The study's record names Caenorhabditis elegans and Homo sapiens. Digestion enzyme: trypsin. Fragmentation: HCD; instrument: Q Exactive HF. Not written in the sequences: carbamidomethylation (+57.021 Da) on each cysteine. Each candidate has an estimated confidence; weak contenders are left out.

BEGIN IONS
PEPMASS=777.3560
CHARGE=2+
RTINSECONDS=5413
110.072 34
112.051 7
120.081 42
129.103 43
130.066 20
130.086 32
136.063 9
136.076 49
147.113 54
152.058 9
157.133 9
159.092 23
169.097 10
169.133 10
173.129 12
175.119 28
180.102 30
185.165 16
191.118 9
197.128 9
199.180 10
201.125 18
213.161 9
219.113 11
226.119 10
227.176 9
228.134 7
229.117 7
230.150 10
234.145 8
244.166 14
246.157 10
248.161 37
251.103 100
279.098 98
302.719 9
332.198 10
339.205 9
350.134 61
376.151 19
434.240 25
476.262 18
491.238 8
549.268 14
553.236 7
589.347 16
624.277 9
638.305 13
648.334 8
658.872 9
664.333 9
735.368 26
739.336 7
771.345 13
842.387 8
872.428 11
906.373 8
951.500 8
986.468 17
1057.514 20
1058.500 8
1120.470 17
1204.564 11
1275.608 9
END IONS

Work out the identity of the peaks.
147.113 (y1+ +K) | 248.161 (y2+ +T) | 434.240 (y3+ +W) | 549.268 (y4+ +D) | 648.334 (y5+ +V) | 735.368 (y6+ +S) | 872.428 (y7+ +H) | 986.468 (y8+ +N) | 1057.514 (y9+ +A) | 1204.564 (y10+ +F) | 1275.608 (y11+ +A) | 638.305 (y11++) | 279.098 (b2+ +DY) | 350.134 (b3+ +A) | 906.373 (b8+) | 1120.470 (b10+ +VD) | 129.103 (y1-H2O+) | 130.086 (y1-NH3+) | 230.150 (y2-H2O+) | 251.103 (a2+) | 191.118 (int. AF-CO) | 219.113 (int. AF) | 110.072 (imm H) | 120.081 (imm F) | 136.076 (imm Y) | 159.092 (imm W)

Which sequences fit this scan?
{"DYAFANHSVDWTK": "99%"}